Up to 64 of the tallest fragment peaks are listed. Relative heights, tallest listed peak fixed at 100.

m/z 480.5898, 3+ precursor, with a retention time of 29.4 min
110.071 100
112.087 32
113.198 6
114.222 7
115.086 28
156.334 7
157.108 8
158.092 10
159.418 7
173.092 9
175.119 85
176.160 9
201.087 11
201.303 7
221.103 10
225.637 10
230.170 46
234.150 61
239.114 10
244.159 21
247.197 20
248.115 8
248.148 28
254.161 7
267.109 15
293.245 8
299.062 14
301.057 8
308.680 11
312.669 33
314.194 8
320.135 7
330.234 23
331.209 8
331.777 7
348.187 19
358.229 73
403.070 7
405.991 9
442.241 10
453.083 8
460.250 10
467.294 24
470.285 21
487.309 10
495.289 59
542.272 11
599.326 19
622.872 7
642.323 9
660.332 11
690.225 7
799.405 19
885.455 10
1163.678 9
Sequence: (tmt)-QHEAEEGVRR - near certain, 99%
Mods: a TMT 6/10/11-plex tag on the N-terminus
Formula: C56[13C]4H99N20[15N]O20
Calculated mass: 1438.7480 Da
Precursor mass error: -0.3 ppm
Share of listed intensity explained: 68%
Source protein: Plectin (PLEC, Q15149)
Position in protein: 2696-2705
Organism: Homo sapiens
Measured neutral mass: 1438.748 Da
Fragment annotation:
110.071 100 immonium H
112.087 32 immonium R-NH3
113.198 6 unassigned
114.222 7 unassigned
115.086 28 unassigned
156.334 7 unassigned
157.108 8 y1-H2O+
158.092 10 y1-NH3+
159.418 7 unassigned
173.092 9 internal EA-CO
175.119 85 y1+
176.160 9 unassigned
201.087 11 internal EA
201.303 7 unassigned
221.103 10 unassigned
225.637 10 unassigned
230.170 46 cleaved tag
234.150 61 unassigned
239.114 10 internal HE-CO
244.159 21 y4++
247.197 20 unassigned
248.115 8 unassigned
248.148 28 b2++
254.161 7 unassigned
267.109 15 internal HE
293.245 8 unassigned
299.062 14 unassigned
301.057 8 unassigned
308.680 11 y5++
312.669 33 b3++
314.194 8 y2-NH3+
320.135 7 unassigned
330.234 23 a1+
331.209 8 unassigned
331.777 7 unassigned
348.187 19 b4++
358.229 73 b1+
403.070 7 unassigned
405.991 9 unassigned
442.241 10 internal EGVR
453.083 8 unassigned
460.250 10 unassigned
467.294 24 a2+
470.285 21 y4-NH3+
487.309 10 y4+
495.289 59 b2+
542.272 11 unassigned
599.326 19 y5-NH3+
622.872 7 unassigned
642.323 9 unassigned
660.332 11 unassigned
690.225 7 unassigned
799.405 19 y7-NH3+
885.455 10 unassigned
1163.678 9 unassigned

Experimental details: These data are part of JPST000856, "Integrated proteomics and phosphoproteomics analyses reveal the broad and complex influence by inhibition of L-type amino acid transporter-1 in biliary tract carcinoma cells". The analysed material came from Homo sapiens. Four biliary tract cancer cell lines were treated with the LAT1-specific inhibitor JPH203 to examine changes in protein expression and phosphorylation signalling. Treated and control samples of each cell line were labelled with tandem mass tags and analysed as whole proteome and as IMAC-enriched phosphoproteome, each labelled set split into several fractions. Experimental condition: strain: KKU-213; material: biliary tract cancer cells; extract: whole proteome. Enzyme used for proteolysis: trypsin. Instrument: Q Exactive.